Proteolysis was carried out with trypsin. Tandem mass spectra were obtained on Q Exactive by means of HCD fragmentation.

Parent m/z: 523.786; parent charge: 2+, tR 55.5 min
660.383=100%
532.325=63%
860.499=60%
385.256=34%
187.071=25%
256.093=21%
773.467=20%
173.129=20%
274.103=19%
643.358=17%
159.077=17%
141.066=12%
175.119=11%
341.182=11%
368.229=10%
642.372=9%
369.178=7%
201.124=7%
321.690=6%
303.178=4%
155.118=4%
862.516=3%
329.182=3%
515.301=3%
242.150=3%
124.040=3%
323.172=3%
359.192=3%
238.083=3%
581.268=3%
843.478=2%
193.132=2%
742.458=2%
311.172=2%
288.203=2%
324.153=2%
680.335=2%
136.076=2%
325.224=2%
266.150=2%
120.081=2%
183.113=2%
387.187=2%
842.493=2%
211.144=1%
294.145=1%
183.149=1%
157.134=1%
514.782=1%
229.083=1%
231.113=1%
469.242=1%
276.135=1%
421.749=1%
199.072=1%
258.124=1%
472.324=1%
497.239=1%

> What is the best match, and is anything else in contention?
GESIQFPLR (99%)

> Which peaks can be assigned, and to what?
| m/z | ion |
|---|---|
| 120.081 | F immonium |
| 159.077 | a2 |
| 173.129 | SI-CO internal |
| 175.119 | y1 |
| 183.113 | SI-H2O internal |
| 183.149 | PL-CO internal |
| 187.071 | b2 |
| 201.124 | SI internal |
| 211.144 | PL internal |
| 242.150 | IQ internal |
| 256.093 | b3-H2O |
| 274.103 | b3 |
| 276.135 | QF internal |
| 288.203 | y2 |
| 311.172 | SIQ-H2O internal |
| 329.182 | SIQ internal |
| 359.192 | a4 |
| 368.229 | y3-NH3 |
| 369.178 | b4-H2O |
| 385.256 | y3 |
| 387.187 | b4 |
| 421.749 | y7-H2O^2+ |
| 497.239 | b5-H2O |
| 514.782 | parent-H2O^2+ |
| 515.301 | y4-NH3 |
| 532.325 | y4 |
| 643.358 | y5-NH3 |
| 660.383 | y5 |
| 773.467 | y6 |
| 842.493 | y7-H2O |
| 843.478 | y7-NH3 |
| 860.499 | y7 |

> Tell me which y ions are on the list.
y1, y2, y3, y4, y5, y6 and y7.

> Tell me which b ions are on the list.
b2, b3 and b4.

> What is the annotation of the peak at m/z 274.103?
Assignment for m/z 274.103: b3, i.e. the first 3 residues (GES), charge 1+.

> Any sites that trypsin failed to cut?
The peptide contains none.